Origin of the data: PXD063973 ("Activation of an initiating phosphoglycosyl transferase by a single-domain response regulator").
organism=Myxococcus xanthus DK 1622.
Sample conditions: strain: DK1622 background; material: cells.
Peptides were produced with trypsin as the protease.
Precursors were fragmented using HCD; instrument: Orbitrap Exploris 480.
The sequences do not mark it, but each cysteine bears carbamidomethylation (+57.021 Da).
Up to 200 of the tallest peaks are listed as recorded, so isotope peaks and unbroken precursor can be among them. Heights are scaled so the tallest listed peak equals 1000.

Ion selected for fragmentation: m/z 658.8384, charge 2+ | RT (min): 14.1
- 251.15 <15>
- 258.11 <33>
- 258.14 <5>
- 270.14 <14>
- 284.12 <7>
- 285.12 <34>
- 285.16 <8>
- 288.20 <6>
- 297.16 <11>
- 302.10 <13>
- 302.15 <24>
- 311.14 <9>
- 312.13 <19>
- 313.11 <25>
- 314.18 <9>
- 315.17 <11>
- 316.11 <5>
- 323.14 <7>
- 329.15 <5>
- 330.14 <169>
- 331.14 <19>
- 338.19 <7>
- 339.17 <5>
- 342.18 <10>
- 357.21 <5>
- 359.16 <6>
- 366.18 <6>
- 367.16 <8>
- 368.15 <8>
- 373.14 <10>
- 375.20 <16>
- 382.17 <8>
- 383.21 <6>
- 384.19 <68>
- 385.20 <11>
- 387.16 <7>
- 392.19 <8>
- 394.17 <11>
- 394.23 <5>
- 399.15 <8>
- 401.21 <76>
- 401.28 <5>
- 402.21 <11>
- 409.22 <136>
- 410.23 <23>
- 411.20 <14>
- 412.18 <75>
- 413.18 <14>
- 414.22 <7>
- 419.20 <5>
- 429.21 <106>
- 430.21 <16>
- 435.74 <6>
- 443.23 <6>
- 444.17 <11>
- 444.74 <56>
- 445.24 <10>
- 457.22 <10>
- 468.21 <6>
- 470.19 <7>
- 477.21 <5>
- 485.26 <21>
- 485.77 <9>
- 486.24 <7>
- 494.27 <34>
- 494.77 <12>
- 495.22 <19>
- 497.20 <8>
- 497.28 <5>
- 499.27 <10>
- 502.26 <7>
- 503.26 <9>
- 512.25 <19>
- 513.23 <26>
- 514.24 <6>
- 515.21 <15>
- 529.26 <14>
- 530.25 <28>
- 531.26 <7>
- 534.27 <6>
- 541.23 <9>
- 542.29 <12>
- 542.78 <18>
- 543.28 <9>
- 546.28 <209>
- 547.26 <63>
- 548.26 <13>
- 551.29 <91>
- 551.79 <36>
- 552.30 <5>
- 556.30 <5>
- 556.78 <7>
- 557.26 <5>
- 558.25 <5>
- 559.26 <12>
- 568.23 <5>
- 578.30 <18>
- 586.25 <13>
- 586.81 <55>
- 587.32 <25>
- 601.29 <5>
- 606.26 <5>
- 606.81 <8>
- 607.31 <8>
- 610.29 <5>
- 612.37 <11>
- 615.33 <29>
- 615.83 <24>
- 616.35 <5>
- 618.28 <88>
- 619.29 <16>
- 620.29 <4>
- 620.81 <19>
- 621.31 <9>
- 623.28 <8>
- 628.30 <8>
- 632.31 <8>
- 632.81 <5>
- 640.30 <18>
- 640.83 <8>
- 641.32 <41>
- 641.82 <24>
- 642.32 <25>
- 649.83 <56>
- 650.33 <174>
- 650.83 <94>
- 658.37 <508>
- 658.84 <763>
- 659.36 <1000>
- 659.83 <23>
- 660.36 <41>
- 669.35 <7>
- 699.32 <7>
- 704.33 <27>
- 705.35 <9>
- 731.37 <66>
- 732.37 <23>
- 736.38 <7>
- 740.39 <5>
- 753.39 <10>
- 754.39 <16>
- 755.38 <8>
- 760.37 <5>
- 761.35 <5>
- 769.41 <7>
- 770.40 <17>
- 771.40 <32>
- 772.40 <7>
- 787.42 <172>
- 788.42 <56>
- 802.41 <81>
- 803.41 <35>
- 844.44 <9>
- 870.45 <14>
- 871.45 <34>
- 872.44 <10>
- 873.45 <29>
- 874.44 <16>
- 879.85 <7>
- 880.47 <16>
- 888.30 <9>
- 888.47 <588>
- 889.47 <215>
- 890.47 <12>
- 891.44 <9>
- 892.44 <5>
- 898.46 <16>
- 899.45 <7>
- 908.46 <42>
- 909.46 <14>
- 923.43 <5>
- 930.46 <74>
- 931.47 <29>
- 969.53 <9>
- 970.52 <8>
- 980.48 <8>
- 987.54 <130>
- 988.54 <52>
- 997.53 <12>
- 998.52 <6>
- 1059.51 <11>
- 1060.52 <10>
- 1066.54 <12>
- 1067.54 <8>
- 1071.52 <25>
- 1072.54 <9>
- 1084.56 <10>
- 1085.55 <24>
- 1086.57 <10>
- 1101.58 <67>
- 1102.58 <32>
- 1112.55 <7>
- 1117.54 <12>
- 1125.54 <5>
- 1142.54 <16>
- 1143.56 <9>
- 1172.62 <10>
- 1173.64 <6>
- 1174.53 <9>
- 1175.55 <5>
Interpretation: SGANVTQLHYAR, very strong
Modifications: none
Calculated mass: 1315.6633 Da
Explained intensity: 57%
Cleavages seen: 9 of 11
Organism: Myxococcus xanthus
Peak annotations:
251.15,int. LH
285.16,int. ANV
297.16,int. NVT-H2O
302.15,a4
312.13,b4-H2O
313.11,b4-NH3
315.17,int. NVT
330.14,b4
331.14,b4+i
342.18,int. GANV
392.19,y3-NH3
401.21,a5
402.21,a5+i
409.22,y3
410.23,y3+i
411.20,b5-H2O
412.18,b5-NH3
413.18,b5-NH3+i
429.21,b5
430.21,b5+i
435.74,y7-H2O^2
443.23,int. NVTQ
444.74,y7^2
445.24,y7^2+i
485.26,y8-H2O^2
485.77,y8-H2O^2+i
494.27,y8^2
494.77,y8^2+i
502.26,a6
512.25,b6-H2O
513.23,b6-NH3
529.26,y4-NH3
530.25,b6
531.26,b6+i
542.29,y9-H2O^2
542.78,y9-NH3^2
543.28,y9-NH3^2+i
546.28,y4
551.29,y9^2
551.79,y9^2+i
552.30,y9^2+2i
578.30,y10-NH3^2
586.81,y10^2
587.32,y10^2+i
606.81,y11-NH3^2
615.33,y11^2
615.83,y11^2+i
640.30,b7-H2O
649.83,precursor-H2O^2
650.33,precursor-NH3^2
650.83,precursor-NH3^2+i
658.84,precursor^2
753.39,b8-H2O
770.40,y6-NH3
771.40,b8
772.40,b8+i
787.42,y6
788.42,y6+i
870.45,y7-H2O
871.45,y7-NH3
888.47,y7
889.47,y7+i
890.47,y7+2i
891.44,b9-NH3
892.44,b9-NH3+i
908.46,b9
909.46,b9+i
969.53,y8-H2O
970.52,y8-H2O+i
987.54,y8
988.54,y8+i
1071.52,b10
1084.56,y9-NH3
1101.58,y9
1102.58,y9+i
1125.54,b11-NH3
1172.62,y10
Probable co-eluting peptide: AADEGAALAGDAER (2+), giving b3 258.11, y3 375.20, b5 444.17, b6 515.21, y6 618.28, y7 731.37, y8 802.41, y9 873.45, y10 930.46, y11 1059.51, y12 1174.53